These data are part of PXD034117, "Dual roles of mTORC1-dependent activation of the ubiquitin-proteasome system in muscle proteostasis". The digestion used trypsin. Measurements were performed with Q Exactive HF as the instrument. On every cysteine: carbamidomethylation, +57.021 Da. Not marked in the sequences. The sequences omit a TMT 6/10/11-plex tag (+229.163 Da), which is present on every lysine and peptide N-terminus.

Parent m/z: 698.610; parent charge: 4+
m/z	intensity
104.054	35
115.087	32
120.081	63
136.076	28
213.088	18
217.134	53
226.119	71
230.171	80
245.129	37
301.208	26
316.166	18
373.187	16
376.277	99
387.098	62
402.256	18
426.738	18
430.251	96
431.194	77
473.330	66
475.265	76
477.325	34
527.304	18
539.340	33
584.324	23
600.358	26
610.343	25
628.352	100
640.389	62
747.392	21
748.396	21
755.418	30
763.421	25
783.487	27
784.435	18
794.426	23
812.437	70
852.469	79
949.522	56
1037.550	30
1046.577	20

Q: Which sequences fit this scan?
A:
- AEPTPSPQFPFADMPPPDTYK (very high, 99%)

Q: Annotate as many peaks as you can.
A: b4 = 628.352 | y1 = 376.277 | b2 = 430.251 | whole tag = 230.171 | y5 = 852.469 | int PFAD = 431.194 | y6++ = 475.265 | int PQ = 226.119 | b6 = 812.437 | immonium F = 120.081 | y3 = 640.389 | y6 = 949.522 | int FP-CO = 217.134 | int FP = 245.129 | immonium M = 104.054 | y2 = 539.340 | y4 = 755.418 | b8 = 1037.550 | immonium Y = 136.076 | b1 = 301.208 | a4 = 600.358 | b4-H2O = 610.343 | b6-H2O = 794.426 | y7 = 1046.577 | int PFA = 316.166 | y5++ = 426.738 | b3 = 527.304 | int PD = 213.088 | a2 = 402.256 | int PQF = 373.187

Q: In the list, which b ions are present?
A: b1, b2, b3, b4, b6 and b8.